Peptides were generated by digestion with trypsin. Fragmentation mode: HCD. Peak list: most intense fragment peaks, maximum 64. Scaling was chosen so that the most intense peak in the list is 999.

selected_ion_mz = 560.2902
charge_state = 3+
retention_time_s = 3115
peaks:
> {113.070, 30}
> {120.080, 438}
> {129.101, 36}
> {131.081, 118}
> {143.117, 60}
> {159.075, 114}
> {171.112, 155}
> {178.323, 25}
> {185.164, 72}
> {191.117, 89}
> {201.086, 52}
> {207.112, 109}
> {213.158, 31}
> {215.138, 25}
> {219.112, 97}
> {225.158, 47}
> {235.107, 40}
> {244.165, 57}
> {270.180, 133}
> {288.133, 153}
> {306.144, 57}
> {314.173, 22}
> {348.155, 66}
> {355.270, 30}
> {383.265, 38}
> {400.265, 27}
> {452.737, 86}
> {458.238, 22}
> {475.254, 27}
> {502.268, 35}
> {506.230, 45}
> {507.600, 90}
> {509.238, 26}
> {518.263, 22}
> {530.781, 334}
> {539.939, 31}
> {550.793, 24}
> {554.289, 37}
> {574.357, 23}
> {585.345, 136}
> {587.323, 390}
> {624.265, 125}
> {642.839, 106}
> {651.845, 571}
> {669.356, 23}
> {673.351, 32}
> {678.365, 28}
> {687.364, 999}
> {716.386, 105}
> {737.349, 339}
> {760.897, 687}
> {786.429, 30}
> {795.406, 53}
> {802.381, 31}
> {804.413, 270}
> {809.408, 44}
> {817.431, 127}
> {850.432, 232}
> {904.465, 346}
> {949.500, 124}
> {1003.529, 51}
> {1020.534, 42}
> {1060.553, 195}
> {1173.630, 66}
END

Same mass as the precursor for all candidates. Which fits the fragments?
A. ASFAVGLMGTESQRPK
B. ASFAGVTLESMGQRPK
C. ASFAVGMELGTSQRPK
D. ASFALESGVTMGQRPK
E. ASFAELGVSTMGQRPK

Answer: E, ASFAELGVSTMGQRPK.

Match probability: 99%
Peak assignments: [(120.080, "immonium F"), (129.101, "y1-H2O+"), (131.081, "a2+"), (143.117, "LG-CO internal"), (159.075, "b2+"), (171.112, "LG internal"), (191.117, "FA-CO internal"), (201.086, "AE internal"), (207.112, "SF-CO internal"), (219.112, "FA internal"), (235.107, "SF internal"), (244.165, "y2+"), (270.180, "LGV internal"), (288.133, "b3-H2O+"), (306.144, "b3+"), (314.173, "AEL internal"), (348.155, "FAE internal"), (400.265, "y3+"), (452.737, "y8++"), (502.268, "y9++"), (506.230, "b5+"), (507.600, "y14+++"), (530.781, "y10++"), (554.289, "p-H2O+++"), (585.345, "y5+"), (587.323, "y11++"), (642.839, "y12-H2O++"), (651.845, "y12++"), (678.365, "y13-H2O++"), (687.364, "y13++"), (716.386, "y6+"), (760.897, "y14++"), (795.406, "y15-H2O++"), (804.413, "y15++"), (817.431, "y7+"), (904.465, "y8+"), (1003.529, "y9+"), (1060.553, "y10+"), (1173.630, "y11+")]